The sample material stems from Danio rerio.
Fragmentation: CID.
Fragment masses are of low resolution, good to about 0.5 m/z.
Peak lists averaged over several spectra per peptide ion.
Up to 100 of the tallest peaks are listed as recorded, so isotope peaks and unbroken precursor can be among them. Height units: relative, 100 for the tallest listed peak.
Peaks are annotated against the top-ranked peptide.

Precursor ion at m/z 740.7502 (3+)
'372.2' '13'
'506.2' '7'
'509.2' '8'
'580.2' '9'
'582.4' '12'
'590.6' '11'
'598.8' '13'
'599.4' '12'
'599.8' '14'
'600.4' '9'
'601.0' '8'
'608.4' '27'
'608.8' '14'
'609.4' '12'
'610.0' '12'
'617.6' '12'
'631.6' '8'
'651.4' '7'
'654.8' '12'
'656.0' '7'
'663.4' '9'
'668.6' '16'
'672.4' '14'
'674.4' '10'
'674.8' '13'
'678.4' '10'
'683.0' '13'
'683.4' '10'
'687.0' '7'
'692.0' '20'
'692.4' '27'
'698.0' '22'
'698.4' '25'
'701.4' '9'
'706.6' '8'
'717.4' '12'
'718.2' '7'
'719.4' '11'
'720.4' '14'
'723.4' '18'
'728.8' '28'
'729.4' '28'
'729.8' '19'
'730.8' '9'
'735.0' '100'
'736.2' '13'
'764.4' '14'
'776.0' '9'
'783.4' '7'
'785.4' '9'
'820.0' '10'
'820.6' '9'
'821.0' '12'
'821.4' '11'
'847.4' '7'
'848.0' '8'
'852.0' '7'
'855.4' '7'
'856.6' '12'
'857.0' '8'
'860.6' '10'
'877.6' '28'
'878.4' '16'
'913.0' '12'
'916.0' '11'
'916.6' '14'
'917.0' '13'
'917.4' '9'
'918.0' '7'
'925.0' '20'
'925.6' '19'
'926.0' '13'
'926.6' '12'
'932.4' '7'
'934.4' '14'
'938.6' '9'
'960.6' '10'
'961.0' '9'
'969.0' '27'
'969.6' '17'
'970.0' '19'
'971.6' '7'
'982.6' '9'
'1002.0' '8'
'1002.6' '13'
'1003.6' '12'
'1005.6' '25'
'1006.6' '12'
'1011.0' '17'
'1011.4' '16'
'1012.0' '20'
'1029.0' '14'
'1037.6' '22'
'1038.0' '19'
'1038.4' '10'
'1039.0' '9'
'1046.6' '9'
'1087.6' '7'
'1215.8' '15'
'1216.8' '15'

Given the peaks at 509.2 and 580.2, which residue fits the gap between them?
The gap amounts to 71.0; the matching residue is alanine (A) at residue mass 71.0.

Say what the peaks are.
735.0 precursor-H2O+++, 877.6 b9+, 608.4 y11++ or b12++, 1005.6 y9+ or b10+, 1037.6 b20++, 925.0 y17++, 878.4 b9+ 13C, 1011.4 y19++, 1215.8 b12+ or y11+, 764.4 b8+, 672.4 y12++, 934.4 y8+, 372.2 b4+, 821.0 y15++, 856.6 y16++, 582.4 y5+, 719.4 y6+, 820.0 b16++, 820.6 y7+, 701.4 y6-H2O+ or b14++, 580.2 b6+, 982.6 y18++, 509.2 b5+, 651.4 b7+, 855.4 b17++

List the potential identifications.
{"AKGDHAALLKPLANTHANIHK": "secure, 99%"}